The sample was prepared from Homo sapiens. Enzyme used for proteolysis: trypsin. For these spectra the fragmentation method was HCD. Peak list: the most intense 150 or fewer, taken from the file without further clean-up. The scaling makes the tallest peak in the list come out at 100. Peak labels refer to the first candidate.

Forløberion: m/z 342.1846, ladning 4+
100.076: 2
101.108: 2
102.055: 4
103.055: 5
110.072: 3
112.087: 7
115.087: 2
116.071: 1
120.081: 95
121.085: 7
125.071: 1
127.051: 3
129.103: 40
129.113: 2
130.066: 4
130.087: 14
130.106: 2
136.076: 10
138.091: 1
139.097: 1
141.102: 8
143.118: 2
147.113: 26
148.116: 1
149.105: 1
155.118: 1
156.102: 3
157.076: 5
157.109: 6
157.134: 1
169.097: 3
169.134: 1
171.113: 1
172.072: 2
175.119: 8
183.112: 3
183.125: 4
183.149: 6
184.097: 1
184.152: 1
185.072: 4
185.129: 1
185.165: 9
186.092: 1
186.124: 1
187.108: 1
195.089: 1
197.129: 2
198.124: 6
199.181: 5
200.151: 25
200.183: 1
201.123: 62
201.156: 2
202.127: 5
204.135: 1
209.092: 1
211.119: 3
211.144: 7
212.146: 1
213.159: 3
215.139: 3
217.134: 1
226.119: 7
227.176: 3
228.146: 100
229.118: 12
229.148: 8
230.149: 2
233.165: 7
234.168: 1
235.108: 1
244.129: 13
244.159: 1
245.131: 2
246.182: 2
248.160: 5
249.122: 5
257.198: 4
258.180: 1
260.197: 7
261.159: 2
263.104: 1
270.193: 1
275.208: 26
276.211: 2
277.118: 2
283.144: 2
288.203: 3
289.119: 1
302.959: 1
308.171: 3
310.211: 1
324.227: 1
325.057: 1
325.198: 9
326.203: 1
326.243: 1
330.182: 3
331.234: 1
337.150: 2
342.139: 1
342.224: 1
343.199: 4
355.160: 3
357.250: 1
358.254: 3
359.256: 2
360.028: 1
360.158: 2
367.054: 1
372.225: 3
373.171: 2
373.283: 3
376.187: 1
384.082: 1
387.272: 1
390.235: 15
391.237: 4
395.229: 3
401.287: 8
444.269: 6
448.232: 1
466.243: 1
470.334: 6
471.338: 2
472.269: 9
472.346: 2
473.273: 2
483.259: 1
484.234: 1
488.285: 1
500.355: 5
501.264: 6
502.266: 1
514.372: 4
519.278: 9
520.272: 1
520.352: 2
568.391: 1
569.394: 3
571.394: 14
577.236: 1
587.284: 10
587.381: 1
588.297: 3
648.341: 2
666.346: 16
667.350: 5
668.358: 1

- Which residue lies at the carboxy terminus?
  K = lysine.

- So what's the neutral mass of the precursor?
  Subtract 1.00728 from the m/z and multiply the result by 4: 1364.709 Da.

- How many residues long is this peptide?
  Residue count: 11.

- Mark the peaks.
  147.113,y1 +K
275.208,y2 +K
390.235,y3 +N[Deamidated]
519.278,y4 +E
666.346,y5 +F
228.146,b2 +RA
325.198,b3 +P
472.269,b4 +F
129.103,y1-H2O
130.087,y1-NH3
257.198,y2-H2O
258.180,y2-NH3
372.225,y3-H2O
187.108,y3-NH3++
501.264,y4-H2O
648.341,y5-H2O
211.119,b2-NH3
308.171,b3-NH3
129.113,a1
200.151,a2
444.269,a4
141.102,int. AP-CO
169.097,int. AP
201.123,int. DL-CO
229.118,int. DL
233.165,int. LF-CO
235.108,int. FD-CO
244.129,int. N[Deamidated]K
249.122,int. FE-CO
261.159,int. LF
263.104,int. FD
277.118,int. FE
355.160,int. EN[Deamidated]K-H2O
360.158,int. PFD
373.171,int. EN[Deamidated]K
376.187,int. FDL
101.108,imm K
102.055,imm E
112.087,imm R-NH3
120.081,imm F
121.085,imm F isotope
148.116,y1 isotope
201.156,a2 isotope
202.127,int. DL-CO isotope
229.148,b2 isotope
230.149,b2 2nd isotope
234.168,int. LF-CO isotope
245.131,int. N[Deamidated]K isotope
276.211,y2 isotope
326.203,b3 isotope
391.237,y3 isotope
473.273,b4 isotope
502.266,y4-H2O isotope
667.350,y5 isotope
668.358,y5 2nd isotope

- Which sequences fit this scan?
  RAPFDLFEN[Deamidated]KK
Est. probability: 0.99

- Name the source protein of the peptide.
  Heat shock protein HSP 90-beta (HSP90AB1, P08238), residues 338 to 348; it is shared, with other genes numbering 1.

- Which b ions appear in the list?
  b2, b3 and b4.

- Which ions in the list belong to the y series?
  y1, y2, y3, y4 and y5.